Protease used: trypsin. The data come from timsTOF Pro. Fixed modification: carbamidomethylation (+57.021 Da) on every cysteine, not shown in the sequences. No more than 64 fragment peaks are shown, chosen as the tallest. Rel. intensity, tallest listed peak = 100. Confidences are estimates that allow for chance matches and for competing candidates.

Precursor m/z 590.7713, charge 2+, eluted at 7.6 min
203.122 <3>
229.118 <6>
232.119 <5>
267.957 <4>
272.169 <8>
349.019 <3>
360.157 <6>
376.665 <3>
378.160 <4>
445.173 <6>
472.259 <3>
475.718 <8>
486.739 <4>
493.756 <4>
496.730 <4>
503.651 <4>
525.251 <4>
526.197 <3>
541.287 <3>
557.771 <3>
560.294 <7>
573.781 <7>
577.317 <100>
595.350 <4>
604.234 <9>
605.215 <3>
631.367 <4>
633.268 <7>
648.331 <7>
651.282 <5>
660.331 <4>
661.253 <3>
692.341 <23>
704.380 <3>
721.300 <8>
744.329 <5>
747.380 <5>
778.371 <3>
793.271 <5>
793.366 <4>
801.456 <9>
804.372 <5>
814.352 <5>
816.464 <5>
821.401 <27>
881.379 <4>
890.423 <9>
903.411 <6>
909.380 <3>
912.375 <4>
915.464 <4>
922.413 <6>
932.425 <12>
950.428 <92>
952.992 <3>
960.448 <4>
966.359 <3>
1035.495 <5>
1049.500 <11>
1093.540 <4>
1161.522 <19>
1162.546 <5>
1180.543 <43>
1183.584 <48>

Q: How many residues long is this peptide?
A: Residues: 10.

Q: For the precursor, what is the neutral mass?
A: That works out to 1179.528 Da: (m/z − 1.00728) × 2.

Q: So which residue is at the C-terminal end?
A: Arginine, written R.

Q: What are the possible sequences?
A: {"MVEEDPAHPR": "almost certain, 99%"}

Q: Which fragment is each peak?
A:
272.17 y2 +PR
577.32 y5 +PAH
692.34 y6 +D
821.40 y7 +E
950.43 y8 +E
475.72 y8++
1049.50 y9 +V
525.25 y9++
360.16 b3 +MVE
604.23 b5 +ED
909.38 b8 +PAH
560.29 y5-NH3
804.37 y7-NH3
932.43 y8-H2O
203.12 a2
881.38 a8
1180.54 prec
229.12 VE internal

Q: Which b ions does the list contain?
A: b3, b5 and b8.

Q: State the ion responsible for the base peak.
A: At m/z 577.317: y5, corresponding to the last 5 residues (PAHPR), charge 1+.

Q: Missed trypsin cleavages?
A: Count: 0.

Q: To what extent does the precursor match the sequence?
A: Error in ppm: -5.3 (calculated m/z 590.7744).